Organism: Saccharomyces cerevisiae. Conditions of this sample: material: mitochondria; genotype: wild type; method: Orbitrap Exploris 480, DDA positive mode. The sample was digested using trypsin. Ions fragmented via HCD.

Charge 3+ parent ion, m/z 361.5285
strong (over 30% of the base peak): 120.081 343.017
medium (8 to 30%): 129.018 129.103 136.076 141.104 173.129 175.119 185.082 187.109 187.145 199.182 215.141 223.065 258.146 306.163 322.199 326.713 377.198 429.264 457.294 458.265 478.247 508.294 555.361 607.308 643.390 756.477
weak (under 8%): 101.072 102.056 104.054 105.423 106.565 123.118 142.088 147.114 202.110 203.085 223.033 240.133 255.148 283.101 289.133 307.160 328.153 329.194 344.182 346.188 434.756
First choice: KESLFTAMR - 99%
Modified residues: none | Formula: C47H79N13O14S | Calculated monoisotopic mass: 1081.5590 Da | Intensity explained: 38% | Backbone bonds with an ion: 6 of 8 | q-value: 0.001 | From protein: Cytochrome B pre-mRNA-processing protein 6 (CBP6, P07253) | Protein positions: 148-156 | Species: Saccharomyces cerevisiae | Order taken from the database: K1-E2, S3-L4
Fragment assignments: 175.119 y1, 306.163 y2, 377.198 y3, 478.247 y4, 258.146 b2, 458.265 b4, 289.133 y2-NH3, 607.308 y5-H2O, 240.133 b2-H2O, 328.153 b3-NH3, 102.056 imm(E), 104.054 imm(M), 120.081 imm(F)
Another precursor seems to contribute: LLTLSVKPGR/3 at m/z 361.90, with 329.194 y3, 457.294 y4, 643.390 y6, 756.477 y7